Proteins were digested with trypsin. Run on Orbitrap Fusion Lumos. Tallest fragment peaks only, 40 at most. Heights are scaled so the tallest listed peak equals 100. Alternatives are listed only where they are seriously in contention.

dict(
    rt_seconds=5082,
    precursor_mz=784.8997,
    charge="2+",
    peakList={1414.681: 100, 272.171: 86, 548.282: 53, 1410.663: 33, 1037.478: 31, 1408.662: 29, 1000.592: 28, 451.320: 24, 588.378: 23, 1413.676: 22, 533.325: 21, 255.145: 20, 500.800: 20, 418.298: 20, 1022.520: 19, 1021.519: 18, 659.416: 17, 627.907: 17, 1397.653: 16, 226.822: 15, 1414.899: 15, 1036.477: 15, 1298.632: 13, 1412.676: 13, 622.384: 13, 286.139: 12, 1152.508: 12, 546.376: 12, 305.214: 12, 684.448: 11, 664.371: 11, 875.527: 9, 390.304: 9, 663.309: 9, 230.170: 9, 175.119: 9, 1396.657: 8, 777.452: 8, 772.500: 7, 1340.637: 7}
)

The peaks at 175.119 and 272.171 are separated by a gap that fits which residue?
The match is proline (P): gap 97.052, residue mass 97.053.

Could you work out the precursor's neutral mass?
Neutral mass = 2 × (m/z − 1.00728) = 1567.785 Da.

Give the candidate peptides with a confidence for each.
[TMTpro]-IDMLEDFEPR 99%

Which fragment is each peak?
272.171 = y2; 548.282 = y4; 533.325 = b2; 255.145 = y2-NH3; 418.298 = b1; 1022.520 = b6 isotope; 1021.519 = b6; 1036.477 = y8; 305.214 = intact tag; 664.371 = b3; 390.304 = a1; 663.309 = y5; 175.119 = y1; 777.452 = b4

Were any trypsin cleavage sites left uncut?
Zero.